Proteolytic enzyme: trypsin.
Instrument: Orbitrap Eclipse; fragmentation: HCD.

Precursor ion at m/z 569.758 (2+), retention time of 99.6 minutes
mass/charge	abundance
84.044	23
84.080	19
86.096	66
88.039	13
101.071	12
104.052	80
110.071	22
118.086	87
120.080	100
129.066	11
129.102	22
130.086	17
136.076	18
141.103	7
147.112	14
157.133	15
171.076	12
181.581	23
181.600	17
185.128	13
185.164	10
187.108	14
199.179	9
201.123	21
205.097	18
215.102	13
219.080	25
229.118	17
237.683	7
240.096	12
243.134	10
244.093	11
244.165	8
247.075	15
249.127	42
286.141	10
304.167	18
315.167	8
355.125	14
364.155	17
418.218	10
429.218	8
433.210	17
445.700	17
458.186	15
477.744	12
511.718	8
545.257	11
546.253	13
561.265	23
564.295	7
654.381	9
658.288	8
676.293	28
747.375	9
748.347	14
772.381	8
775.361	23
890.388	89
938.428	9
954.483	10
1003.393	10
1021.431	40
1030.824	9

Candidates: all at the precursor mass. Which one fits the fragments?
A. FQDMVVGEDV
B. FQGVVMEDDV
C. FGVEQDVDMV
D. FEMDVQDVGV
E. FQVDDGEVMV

FGVEQDVDMV, labeled C.

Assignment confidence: 99%
Interpreted peaks: 84.044 imm(E-H2O), 88.039 imm(D), 101.071 imm(Q), 104.052 imm(M), 118.086 y1, 120.080 imm(F), 187.108 internal DV-CO, 201.123 internal VE-CO, 205.097 b2, 215.102 internal DV, 219.080 internal DM-CO, 229.118 internal VE, 244.093 internal QD, 247.075 internal DM, 249.127 y2, 286.141 internal GVE, 304.167 b3, 364.155 y3, 433.210 b4, 458.186 internal QDVD, 561.265 b5, 658.288 b6-H2O, 676.293 b6, 775.361 b7, 890.388 b8, 1021.431 b9